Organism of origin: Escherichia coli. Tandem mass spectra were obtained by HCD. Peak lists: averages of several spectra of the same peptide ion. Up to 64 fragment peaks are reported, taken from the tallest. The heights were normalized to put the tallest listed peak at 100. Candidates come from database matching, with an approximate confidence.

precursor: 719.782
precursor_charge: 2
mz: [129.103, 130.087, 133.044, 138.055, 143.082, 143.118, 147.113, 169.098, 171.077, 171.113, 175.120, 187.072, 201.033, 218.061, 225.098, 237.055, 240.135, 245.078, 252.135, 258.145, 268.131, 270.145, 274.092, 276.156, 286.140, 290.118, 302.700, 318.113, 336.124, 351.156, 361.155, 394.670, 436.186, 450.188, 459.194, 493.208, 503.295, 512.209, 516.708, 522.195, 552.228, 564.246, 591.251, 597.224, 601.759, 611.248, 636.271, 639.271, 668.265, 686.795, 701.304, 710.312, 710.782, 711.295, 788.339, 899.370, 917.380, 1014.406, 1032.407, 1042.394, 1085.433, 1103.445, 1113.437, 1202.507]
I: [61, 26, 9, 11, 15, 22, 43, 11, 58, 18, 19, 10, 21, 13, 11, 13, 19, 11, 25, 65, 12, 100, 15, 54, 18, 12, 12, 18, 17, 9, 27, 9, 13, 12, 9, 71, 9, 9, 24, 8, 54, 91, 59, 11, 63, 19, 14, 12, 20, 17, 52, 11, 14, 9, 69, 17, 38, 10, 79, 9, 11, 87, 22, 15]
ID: TC(diox)VADESHAGC(cam)EK [0.99]
Chemical formula: C54H87N17O25S2; Matched intensity: 67%; Order not shown by the fragments: T1-C2
Peaks accounted for: 129.103 y1-H2O, 130.087 y1-NH3, 133.044 immonium C(cam), 143.118 int VA-CO, 147.113 y1, 171.113 int VA, 187.072 int AD, 218.061 int GC(cam), 225.098 int SH, 237.055 b2, 245.078 int DE, 258.145 y2-H2O, 276.156 y2, 286.140 int VAD, 318.113 b3-H2O, 336.124 b3, 351.156 y6²⁺, 394.670 y7²⁺, 436.186 y3, 450.188 y8-H2O²⁺, 459.194 y8²⁺, 493.208 y4, 516.708 y9²⁺, 552.228 y10²⁺, 564.246 y5, 601.759 y11²⁺, 701.304 y6, 710.782 parent-H2O²⁺, 711.295 parent-H2O²⁺ isotope, 788.339 y7, 899.370 y8-H2O, 917.380 y8, 1014.406 y9-H2O, 1032.407 y9, 1085.433 y10-H2O, 1103.445 y10, 1202.507 y11